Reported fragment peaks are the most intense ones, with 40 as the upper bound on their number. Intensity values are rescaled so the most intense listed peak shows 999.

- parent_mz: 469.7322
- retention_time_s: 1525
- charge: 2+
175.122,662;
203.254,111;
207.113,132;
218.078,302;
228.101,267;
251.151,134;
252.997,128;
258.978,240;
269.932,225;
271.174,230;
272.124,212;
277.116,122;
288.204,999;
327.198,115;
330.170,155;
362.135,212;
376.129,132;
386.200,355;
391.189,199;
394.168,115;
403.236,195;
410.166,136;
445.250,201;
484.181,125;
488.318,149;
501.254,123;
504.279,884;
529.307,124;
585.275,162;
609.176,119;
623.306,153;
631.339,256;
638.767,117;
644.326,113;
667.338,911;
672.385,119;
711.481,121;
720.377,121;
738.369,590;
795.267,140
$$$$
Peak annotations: 175.122 -> y1 +R, 288.204 -> y2 +L, 403.236 -> y3 +D, 504.279 -> y4 +T, 667.338 -> y5 +Y, 738.369 -> y6 +A, 272.124 -> b3 +EAA, 271.174 -> y2-NH3, 386.200 -> y3-NH3, 720.377 -> y6-H2O, 330.170 -> internal TDL
Leading candidate: EAAYTDLR
Probability: 99%
Close rivals: n/a
Modified residues: none | Backbone bonds with an ion: 6 of 7 | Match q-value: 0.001 | Observed mass: 937.450 Da | Peptide ends: one end was not made by the enzyme | Order taken from the database: E1-A2

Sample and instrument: The specimen is from Rattus norvegicus. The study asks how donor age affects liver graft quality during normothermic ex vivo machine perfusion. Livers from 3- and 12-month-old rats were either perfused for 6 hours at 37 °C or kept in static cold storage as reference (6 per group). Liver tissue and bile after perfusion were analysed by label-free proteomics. Sample conditions: strain: Sprague-Dawley; material: liver tissue. For digestion, trypsin was used. Analysis was carried out on impact II.